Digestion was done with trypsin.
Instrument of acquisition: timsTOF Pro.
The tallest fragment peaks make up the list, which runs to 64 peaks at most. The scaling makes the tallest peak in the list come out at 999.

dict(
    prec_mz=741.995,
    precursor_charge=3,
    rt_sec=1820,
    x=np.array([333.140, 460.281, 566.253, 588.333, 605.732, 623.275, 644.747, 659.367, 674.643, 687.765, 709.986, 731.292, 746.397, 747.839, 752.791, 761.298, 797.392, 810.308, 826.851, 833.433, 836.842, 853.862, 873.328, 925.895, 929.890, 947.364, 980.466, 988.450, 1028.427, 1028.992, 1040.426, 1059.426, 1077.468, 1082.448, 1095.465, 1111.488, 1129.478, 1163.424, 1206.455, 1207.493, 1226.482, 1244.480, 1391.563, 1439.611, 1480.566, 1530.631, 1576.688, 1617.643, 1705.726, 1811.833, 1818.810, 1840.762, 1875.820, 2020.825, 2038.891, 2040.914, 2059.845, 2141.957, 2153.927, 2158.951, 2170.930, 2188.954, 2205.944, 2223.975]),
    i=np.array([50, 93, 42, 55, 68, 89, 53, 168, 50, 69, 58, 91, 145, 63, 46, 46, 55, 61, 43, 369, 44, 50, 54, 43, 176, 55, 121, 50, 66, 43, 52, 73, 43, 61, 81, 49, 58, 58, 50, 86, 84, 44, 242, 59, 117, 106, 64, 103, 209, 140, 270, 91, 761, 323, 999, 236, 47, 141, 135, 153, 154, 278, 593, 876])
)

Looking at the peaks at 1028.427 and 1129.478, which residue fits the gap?
Gap of 101.051 observed, consistent with residue mass 101.048 for threonine (T).

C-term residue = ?
K, that is, lysine.

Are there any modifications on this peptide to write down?
Yes, the peptide bears oxidation on M12.

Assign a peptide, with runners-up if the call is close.
1. ANYGLEHQDTDM(ox)SSAQEIAK, secure, 99%

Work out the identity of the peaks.
2038.89 [y18] | 2223.98 [parent] | 1875.82 [y17] | 833.43 [y8] | 1818.81 [y16] | 1391.56 [b12] | 1705.73 [y15] | 929.89 [y17-17^2] | 659.37 [y6] | 746.40 [y7] | 1811.83 [y17-64] | 980.47 [y9] | 460.28 [y4] | 731.29 [b13-17^2] | 1226.48 [b11-18] | 687.77 [b12-17^2] | 1028.43 [b9] | 1576.69 [y14] | 810.31 [b15-17^2] | 1439.61 [y13] | 1129.48 [b10] | 947.36 [b17^2] | 588.33 [y5] | 1111.49 [b10-18] | 2059.85 [b19-18] | 1077.47 [y10-18]